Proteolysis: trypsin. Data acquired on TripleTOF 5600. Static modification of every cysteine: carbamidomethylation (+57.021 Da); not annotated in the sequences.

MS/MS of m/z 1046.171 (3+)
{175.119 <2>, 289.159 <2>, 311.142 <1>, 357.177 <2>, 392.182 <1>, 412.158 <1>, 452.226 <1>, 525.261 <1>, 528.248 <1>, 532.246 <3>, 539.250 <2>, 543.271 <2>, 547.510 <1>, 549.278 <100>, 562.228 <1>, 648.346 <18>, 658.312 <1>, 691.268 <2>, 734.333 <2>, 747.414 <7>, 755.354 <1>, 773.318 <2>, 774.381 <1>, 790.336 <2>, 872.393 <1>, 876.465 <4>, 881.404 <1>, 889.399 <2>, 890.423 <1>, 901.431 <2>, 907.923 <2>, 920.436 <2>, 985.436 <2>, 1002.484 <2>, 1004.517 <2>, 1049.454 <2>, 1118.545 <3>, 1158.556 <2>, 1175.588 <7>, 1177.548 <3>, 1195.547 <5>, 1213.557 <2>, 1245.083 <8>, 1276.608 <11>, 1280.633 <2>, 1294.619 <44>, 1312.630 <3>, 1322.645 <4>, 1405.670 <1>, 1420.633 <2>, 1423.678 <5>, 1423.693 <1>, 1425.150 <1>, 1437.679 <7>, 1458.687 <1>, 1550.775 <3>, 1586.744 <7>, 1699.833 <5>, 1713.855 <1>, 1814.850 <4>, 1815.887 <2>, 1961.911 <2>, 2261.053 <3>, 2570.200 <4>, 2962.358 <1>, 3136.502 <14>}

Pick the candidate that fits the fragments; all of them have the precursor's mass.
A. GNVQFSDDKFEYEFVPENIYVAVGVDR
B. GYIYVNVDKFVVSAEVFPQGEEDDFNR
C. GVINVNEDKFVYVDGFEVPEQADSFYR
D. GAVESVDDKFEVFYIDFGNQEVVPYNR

Candidate D, GAVESVDDKFEVFYIDFGNQEVVPYNR. Matched b and y fragment ions: 2 for A, 4 for B, 2 for C and 32 for D.

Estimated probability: 99%
Peak annotations:
175.12 y1
289.16 y2
311.14 internal FY
357.18 b4
392.18 internal YID
452.23 y3
525.26 b6-H2O
532.25 y4-NH3
539.25 internal EVFY
543.27 b6
549.28 y4
648.35 y5
658.31 b7
747.41 y6
773.32 b8
876.47 y7
901.43 b9
907.92 b16^2
1004.52 y8
1118.55 y9
1158.56 y10-NH3
1175.59 y10
1177.55 b11
1195.55 b21^2
1245.08 b22^2
1276.61 b12
1294.62 b23^2
1322.65 y11
1405.67 b13-H2O
1420.63 y12-NH3
1423.68 b13
1437.68 y12
1550.78 y13
1586.74 b14
1699.83 b15
1713.86 y14
1814.85 b16
1961.91 b17
2261.05 b20
2570.20 b23-H2O
2962.36 b26
3136.50 p